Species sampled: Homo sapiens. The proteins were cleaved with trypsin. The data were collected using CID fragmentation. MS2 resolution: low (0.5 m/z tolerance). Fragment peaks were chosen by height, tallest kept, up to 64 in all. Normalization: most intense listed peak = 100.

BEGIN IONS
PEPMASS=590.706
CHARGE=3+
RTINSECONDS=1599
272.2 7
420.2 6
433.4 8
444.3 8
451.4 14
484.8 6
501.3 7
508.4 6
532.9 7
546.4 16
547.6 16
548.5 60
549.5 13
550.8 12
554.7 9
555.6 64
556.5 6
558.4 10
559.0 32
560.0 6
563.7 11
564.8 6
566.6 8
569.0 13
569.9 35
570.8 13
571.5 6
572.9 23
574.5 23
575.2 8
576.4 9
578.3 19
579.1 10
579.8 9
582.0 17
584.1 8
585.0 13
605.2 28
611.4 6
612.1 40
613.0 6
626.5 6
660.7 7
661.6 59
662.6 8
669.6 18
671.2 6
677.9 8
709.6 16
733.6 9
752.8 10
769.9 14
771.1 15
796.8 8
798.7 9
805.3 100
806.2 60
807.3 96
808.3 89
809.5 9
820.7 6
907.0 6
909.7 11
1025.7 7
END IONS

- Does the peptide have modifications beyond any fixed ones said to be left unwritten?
  Yes. On the peptide: a TMTpro tag on the N-terminus, a TMTpro tag on K4 and a TMTpro tag on K7.

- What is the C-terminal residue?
  K, that is, lysine.

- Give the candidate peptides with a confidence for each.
  1) [TMTpro]-QIDK[TMTpro]EPK[TMTpro]	99%

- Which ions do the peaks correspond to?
  y(1)+ 451.4, b(2)+ 546.4, y(2)+ 548.5, y(2)+ isotope 549.5, y(4)++ 555.6, prec-H2O+++ 585.0, b(5)++ 612.1, b(3)+ 661.6, b(3)+ isotope 662.6, y(6)++ 669.6

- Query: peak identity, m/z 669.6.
  The peak at m/z 669.6 is assigned to y(6)++, which represents the last 6 residues (IDKEPK), charge 2+.